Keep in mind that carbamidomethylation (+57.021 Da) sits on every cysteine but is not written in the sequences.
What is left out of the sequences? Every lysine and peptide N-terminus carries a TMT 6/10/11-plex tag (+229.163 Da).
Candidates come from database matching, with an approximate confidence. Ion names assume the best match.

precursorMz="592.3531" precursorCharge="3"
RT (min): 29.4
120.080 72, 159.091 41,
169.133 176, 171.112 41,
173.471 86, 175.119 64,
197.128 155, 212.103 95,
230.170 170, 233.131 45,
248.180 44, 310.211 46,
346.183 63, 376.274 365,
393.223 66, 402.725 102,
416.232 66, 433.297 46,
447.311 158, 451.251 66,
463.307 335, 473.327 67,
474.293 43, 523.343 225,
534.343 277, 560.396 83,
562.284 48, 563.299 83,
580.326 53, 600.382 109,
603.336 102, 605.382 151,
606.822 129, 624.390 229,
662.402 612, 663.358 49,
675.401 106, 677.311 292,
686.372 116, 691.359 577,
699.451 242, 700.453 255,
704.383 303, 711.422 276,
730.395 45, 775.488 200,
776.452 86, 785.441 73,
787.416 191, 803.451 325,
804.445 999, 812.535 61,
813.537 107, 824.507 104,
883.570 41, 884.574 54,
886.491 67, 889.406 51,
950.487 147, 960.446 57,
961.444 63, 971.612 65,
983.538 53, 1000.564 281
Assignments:
- y(1) +K, 376.274
- y(2) +S, 463.307
- y(3) +A, 534.343
- y(4) +A, 605.382
- y(5) +G, 662.402
- y(6) +I, 775.488
- y(8) +PV, 971.612
- b(2) +AD, 416.232
- b(3) +F, 563.299
- b(4) +Q, 691.359
- b(5) +L, 804.445
- b(7) +PV, 1000.564
- b(5)-NH3, 787.416
- b(7)-NH3, 983.538
- a(5), 776.452
- internal PV-CO, 169.133
- internal IG, 171.112
- internal PV, 197.128
- internal LPV, 310.211
- Imm-F, 120.080
- tag ion, 230.170
Sequence: ADFQLPVIGAASK, confident, 99%
Mods: only the fixed ones; Precursor mass error: -1.1 ppm; Backbone bonds with an ion: 10 of 12; Protein match: Hydrolase-like protein (CTHT_0049390, G0SB94); Observed mass: 1774.037 Da; Order taken from the database: A1-D2, P6-V7
Further peaks fit a co-eluting peptide: SMNDPNAIVNLVVR [z=3] - y(1) 175.119, b(3) 562.284, y(5) 600.382, b(4) 677.311, y(6) 699.451, y(7) 812.535, y(8) 883.570

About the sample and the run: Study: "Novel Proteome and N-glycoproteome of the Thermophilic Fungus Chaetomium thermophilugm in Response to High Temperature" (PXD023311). Sample: Thermochaetoides thermophila. The sample: strain: CGMCC 3.17990; material: mycelium; medium: CCM medium; time: 3 days growth; temperature: 30, 50 and 55 °C mixed in one TMT set; fraction: 17. Proteolytic enzyme: trypsin. These are HCD spectra acquired on Q Exactive Plus.